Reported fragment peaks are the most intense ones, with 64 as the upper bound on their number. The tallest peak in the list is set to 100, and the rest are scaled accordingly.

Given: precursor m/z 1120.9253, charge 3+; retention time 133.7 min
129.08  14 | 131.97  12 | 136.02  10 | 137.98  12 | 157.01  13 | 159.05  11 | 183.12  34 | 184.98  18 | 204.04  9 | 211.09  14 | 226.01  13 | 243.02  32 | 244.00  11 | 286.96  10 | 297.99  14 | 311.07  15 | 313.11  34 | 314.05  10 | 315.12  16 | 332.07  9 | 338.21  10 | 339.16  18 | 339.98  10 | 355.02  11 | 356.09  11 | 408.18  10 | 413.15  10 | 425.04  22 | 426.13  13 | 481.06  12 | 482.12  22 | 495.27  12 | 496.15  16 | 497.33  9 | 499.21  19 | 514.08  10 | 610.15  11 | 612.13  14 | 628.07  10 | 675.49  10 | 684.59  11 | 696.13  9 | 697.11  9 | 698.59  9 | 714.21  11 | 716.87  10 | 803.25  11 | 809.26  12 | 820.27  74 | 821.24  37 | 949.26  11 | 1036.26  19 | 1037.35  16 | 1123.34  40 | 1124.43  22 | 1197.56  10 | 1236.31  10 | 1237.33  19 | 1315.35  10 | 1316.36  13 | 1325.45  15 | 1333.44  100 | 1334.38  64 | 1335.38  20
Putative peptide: IAQWQSLKLEAGINQLSFPLSSEPIQGSYR
Confidence in the match: 99%
Modifications: none
Molecular formula: C152H238N40O46
Monoisotopic mass: 3359.7514 Da
Error: +0.8 ppm
From protein: Pregnancy zone protein (PZP, P20742)
Position in protein: 174-203
Protein's organism: Homo sapiens
Precursor neutral mass: 3359.754 Da
Stretches of unproven order: I1-A2, Q5-S6, L7-E10, A11-G12, I13-F18, P24-I25, Y29-R30
Interpreted peaks:
  338.21 y2
  425.04 y3
  482.12 y4
  610.15 y5
  820.27 y7
  949.26 y8
  1036.26 y9
  1123.34 y10
  1236.31 y11
  1333.44 y12
  184.98 b2
  313.11 b3
  499.21 b4
  714.21 b6
  1197.56 b10
  1325.45 b12
  803.25 y7-NH3
  481.06 b4-H2O
  696.13 b6-H2O
  809.26 b7-H2O
  136.02 immonium Y
  159.05 immonium W
  821.24 y7 iso1
  1124.43 y10 iso1
  1334.38 y12 iso1

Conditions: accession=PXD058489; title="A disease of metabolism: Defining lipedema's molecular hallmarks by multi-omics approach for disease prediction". The sample was sourced from Homo sapiens. Proteolysis: trypsin. Instrument: Orbitrap Fusion Lumos. Fragment masses are of low resolution, good to about 0.5 m/z.